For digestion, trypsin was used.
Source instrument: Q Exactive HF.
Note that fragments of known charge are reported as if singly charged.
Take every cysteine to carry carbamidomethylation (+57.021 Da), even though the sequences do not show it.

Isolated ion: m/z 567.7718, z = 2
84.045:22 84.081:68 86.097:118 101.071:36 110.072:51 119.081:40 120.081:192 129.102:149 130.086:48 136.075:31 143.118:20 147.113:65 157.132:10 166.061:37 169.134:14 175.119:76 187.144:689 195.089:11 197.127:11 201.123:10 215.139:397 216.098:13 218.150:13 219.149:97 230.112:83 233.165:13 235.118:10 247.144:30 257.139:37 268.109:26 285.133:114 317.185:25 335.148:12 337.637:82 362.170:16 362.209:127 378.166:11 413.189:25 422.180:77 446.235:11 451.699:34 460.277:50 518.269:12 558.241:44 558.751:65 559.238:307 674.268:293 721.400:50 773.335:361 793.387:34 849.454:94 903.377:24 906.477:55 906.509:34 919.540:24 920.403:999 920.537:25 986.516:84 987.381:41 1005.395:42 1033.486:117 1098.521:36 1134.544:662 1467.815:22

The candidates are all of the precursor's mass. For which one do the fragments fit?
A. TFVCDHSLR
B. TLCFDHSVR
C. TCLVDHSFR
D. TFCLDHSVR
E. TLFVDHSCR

E

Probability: 99%
Peak annotations:
920.403: y7
187.144: a2
215.139: b2
773.335: y6
559.238: y4
674.268: y5
120.081: immonium F
362.209: b3
86.097: immonium L/I
1033.486: y8
219.149: int FV-CO
337.637: y5(2+)
422.180: y3
175.119: y1
110.072: immonium H
451.699: y7-H2O(2+)
247.144: int FV
903.377: y7-NH3
362.170: int FVD
335.148: y2
197.127: b2-H2O
378.166: y6-H2O(2+)